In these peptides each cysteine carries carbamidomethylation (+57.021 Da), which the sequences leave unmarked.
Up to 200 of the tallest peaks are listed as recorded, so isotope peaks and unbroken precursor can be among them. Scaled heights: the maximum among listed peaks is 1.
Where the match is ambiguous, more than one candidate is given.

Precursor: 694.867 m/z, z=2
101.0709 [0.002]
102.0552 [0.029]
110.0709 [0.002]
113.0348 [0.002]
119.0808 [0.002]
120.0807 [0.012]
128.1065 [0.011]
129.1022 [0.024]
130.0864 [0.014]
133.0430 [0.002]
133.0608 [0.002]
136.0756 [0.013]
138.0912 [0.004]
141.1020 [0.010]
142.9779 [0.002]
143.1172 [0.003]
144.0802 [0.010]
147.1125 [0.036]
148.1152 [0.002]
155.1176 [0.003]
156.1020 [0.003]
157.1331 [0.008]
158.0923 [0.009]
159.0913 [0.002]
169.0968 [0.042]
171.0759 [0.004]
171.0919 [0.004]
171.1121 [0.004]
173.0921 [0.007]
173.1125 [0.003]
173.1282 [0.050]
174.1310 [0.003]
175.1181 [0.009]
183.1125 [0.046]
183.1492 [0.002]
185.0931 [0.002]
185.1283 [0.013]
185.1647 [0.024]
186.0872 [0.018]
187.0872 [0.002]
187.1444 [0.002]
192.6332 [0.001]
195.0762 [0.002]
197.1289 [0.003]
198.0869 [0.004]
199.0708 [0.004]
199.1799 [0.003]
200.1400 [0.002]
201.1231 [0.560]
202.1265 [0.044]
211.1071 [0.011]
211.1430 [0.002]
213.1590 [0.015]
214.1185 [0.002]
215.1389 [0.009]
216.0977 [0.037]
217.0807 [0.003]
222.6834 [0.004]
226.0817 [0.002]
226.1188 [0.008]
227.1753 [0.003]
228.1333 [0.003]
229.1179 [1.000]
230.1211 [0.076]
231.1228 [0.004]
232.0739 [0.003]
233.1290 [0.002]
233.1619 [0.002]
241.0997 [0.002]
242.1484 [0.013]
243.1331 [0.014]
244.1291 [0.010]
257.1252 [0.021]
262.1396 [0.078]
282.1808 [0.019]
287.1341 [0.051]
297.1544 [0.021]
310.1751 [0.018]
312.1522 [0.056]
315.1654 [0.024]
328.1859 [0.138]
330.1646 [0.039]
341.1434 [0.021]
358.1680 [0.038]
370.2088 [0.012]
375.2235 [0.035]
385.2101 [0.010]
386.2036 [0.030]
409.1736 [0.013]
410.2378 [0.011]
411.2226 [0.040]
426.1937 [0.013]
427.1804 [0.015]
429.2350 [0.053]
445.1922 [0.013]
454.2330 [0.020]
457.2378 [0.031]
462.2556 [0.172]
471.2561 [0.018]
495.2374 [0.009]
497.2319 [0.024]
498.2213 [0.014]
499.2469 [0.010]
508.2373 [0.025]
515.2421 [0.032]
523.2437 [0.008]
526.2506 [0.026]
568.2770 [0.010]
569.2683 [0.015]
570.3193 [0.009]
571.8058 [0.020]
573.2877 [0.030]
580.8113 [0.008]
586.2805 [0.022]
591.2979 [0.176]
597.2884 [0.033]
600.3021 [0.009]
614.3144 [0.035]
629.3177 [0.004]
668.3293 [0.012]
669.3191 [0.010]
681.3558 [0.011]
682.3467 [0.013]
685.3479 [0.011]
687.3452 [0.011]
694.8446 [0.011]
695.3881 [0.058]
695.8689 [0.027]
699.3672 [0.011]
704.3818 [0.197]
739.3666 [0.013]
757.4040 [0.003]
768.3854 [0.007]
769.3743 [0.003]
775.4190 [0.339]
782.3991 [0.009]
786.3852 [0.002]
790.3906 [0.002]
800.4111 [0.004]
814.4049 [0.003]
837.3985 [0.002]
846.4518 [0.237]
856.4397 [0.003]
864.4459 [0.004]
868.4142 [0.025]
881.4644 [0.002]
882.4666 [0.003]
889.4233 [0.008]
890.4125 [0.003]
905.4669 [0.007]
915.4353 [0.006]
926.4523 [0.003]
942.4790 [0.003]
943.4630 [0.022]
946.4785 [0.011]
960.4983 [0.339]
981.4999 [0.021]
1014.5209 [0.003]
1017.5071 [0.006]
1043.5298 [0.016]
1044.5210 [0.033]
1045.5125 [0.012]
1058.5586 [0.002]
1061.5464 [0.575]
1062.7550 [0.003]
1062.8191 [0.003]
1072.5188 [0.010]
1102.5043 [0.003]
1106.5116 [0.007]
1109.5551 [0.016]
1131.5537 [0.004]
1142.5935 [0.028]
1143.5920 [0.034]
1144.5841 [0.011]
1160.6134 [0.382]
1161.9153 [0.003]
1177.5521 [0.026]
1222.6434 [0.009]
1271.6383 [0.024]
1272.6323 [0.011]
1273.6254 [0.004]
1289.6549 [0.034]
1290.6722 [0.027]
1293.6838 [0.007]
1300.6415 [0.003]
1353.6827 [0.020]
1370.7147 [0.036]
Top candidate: VEVTNAAIESLDK - very high
Modifications: none
Formula: C59H101N15O23
Theoretical neutral mass: 1387.7195 Da
Matched intensity: 80%
Bond coverage: 12 of 12
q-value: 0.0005
Labelled peaks: 102.06 immonium E, 129.10 y1-H2O, 130.09 y1-NH3, 147.11 y1, 148.12 y1 isotope, 157.13 internal AI-CO, 158.09 internal NA-CO, 185.13 internal AI, 186.09 internal NA, 198.09 internal TN-H2O, 199.07 internal ES-H2O, 201.12 a2, 202.13 a2 isotope, 211.11 b2-H2O, 215.14 internal IE-CO, 216.10 internal TN, 217.08 internal ES, 229.12 b2, 230.12 b2 isotope, 231.12 b2 2nd isotope, 243.13 internal IE, 244.13 y2-H2O, 257.13 internal NAA, 262.14 y2, 287.13 internal TNA, 297.15 internal VTN-H2O, 310.18 b3-H2O, 315.17 internal VTN, 328.19 b3, 330.16 internal EVT, 370.21 internal NAAI, 375.22 y3, 385.21 internal AAIE, 386.20 internal VTNA, 411.22 b4-H2O, 429.24 b4, 445.19 internal ESLD, 462.26 y4, 526.25 b5-NH3, 571.81 y11-H2O²⁺, 573.29 y5-H2O, 580.81 y11²⁺, 591.30 y5, 597.29 b6-NH3, 614.31 b6, 668.33 b7-NH3, 685.35 b7, 704.38 y6, 757.40 y7-H2O, 775.42 y7, 846.45 y8, 960.50 y9, 1043.53 y10-H2O, 1044.52 y10-NH3, 1061.55 y10, 1142.59 y11-H2O, 1143.59 y11-NH3, 1160.61 y11, 1271.64 y12-H2O, 1272.63 y12-H2O isotope, 1273.63 y12-H2O 2nd isotope, 1289.65 y12

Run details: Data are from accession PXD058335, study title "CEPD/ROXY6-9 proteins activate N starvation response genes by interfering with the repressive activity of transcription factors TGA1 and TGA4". The analysed material came from Arabidopsis thaliana. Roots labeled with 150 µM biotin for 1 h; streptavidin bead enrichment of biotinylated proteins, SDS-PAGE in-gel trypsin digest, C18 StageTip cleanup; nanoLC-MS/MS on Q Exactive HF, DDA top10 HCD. Conditions of this sample: strain: Col-0; material: root; treatment: biotin 150 µM, 1 h; extract: streptavidin pull-down of biotinylated proteins. Proteins were digested with trypsin. Measurements were performed with Q Exactive HF as the instrument. Fragment peaks have been charge-reduced to 1+ wherever their charge could be determined.